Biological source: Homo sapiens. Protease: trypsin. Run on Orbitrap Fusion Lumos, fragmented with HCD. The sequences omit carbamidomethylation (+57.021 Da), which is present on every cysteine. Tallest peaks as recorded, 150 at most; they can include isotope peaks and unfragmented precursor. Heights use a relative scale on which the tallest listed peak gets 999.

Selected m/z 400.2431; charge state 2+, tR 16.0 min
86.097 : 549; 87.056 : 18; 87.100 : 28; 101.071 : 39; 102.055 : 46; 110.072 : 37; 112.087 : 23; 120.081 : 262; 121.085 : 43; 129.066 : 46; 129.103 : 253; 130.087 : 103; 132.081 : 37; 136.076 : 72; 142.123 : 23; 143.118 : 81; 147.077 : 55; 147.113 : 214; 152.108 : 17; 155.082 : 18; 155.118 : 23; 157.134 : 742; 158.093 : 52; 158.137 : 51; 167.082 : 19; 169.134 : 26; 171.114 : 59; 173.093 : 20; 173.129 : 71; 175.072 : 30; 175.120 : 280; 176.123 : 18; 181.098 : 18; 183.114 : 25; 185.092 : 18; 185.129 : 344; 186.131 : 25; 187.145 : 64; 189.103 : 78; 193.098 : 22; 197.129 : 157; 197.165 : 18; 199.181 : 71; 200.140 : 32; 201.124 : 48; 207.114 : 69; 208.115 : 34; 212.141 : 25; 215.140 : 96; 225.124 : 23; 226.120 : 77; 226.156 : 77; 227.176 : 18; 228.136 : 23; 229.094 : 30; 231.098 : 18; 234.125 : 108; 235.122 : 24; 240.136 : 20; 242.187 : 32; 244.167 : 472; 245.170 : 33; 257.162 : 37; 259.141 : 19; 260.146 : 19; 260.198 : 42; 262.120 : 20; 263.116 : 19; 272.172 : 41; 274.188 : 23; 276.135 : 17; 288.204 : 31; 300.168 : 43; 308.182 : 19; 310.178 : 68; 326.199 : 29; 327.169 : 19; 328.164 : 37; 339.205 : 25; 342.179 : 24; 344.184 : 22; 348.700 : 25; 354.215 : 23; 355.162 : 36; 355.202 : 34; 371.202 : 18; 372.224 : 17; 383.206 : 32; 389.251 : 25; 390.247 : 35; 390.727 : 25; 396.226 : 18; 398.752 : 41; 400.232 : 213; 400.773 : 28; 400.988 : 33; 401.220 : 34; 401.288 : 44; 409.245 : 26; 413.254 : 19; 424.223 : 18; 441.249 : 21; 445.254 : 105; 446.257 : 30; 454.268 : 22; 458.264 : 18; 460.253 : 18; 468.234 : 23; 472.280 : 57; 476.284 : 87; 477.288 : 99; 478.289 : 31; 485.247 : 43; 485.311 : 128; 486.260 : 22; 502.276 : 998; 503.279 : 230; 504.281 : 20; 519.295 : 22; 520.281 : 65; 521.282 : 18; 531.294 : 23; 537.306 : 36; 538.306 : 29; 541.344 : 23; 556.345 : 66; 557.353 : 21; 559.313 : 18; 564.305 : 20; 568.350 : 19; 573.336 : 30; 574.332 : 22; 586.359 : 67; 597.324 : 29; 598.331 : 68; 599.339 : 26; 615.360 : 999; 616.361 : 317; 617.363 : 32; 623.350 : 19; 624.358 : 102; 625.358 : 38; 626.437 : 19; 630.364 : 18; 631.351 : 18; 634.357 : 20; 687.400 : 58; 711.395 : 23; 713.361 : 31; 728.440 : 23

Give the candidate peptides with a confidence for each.
ALLGGNVR (0.99)

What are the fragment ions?
86.097 -> L/I immonium; 87.056 -> N immonium; 87.100 -> L/I immonium 13C; 112.087 -> R-NH3 immonium; 143.118 -> int. LG-CO; 157.134 -> a2; 158.093 -> y1-NH3; 158.137 -> a2 13C; 171.114 -> int. LG; 175.120 -> y1; 176.123 -> y1 13C; 185.129 -> b2; 186.131 -> b2 13C; 199.181 -> int. LL-CO; 227.176 -> int. LL; 228.136 -> int. LGG; 229.094 -> int. GGN; 257.162 -> y2-NH3; 274.188 -> y2; 308.182 -> y6²⁺; 328.164 -> int. GGNV; 342.179 -> int. LGGN; 371.202 -> y3-NH3; 445.254 -> y4; 446.257 -> y4 13C; 485.247 -> y5-NH3; 502.276 -> y5; 503.279 -> y5 13C; 504.281 -> y5 13C2; 598.331 -> y6-NH3; 599.339 -> y6-NH3 13C; 615.360 -> y6; 616.361 -> y6 13C; 617.363 -> y6 13C2; 728.440 -> y7

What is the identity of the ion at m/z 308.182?
The signal at m/z 308.182 corresponds to y6²⁺, namely the last 6 residues (LGGNVR), charge 2+.

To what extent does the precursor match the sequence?
Compared with the calculated m/z (400.2429), the error amounts to +0.6 ppm.

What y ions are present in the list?
y1, y2, y4, y5, y6 and y7.

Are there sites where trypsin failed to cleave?
The peptide contains none.